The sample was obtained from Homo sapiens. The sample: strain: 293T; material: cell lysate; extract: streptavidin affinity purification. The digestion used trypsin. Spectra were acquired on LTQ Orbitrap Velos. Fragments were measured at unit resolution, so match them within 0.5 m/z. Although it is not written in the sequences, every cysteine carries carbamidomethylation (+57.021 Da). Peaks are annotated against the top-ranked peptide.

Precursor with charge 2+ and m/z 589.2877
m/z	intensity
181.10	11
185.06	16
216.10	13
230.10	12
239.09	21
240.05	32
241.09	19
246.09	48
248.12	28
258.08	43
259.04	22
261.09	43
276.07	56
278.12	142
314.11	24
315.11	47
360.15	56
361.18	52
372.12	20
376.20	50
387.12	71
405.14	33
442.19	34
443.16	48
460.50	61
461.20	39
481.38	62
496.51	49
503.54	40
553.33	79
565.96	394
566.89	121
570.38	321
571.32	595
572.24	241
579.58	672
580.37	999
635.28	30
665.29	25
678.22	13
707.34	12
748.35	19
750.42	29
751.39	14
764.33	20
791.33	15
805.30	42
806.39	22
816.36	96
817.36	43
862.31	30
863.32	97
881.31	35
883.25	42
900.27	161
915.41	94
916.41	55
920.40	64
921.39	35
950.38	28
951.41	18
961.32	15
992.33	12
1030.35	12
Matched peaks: y1 = 181.10, y2 = 278.12, y5 = 635.28, y7 = 863.32, b2 = 315.11, b7 = 900.27, y2-NH3 = 261.09, y3-NH3 = 376.20, b7-NH3 = 883.25, precursor-H2O 2+ = 580.37
Likeliest peptide: WQDIQNDPR[Label:13C(6)] [70%]